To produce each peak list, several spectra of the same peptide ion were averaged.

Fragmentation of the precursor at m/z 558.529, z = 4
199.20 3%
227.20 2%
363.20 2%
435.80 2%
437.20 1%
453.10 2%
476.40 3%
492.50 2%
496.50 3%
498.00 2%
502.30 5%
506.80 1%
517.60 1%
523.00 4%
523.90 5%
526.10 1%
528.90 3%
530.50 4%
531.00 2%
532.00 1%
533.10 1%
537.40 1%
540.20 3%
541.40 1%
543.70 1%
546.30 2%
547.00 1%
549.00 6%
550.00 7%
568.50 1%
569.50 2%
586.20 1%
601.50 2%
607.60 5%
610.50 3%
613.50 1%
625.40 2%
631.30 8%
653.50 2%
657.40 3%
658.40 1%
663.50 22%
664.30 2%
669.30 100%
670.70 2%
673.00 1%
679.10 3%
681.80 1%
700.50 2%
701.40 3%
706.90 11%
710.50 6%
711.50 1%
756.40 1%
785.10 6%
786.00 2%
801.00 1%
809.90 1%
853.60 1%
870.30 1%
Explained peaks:
mz,ion
476.40,y4
700.50,y6
435.80,y8²⁺
528.90,y10²⁺
610.50,y11²⁺
679.10,y12²⁺
785.10,y14²⁺
631.30,y17³⁺
669.30,y18³⁺
706.90,y19³⁺
227.20,b2
663.50,b6
199.20,a2
Sequence: LLNANHPDHYGEGLSHLTSR
Match confidence: 0.99
Bonds covered: 10 of 19

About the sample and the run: Species: Schizosaccharomyces pombe. The peptide ions were fragmented by CID. Fragments were measured at unit resolution, so match them within 0.5 m/z.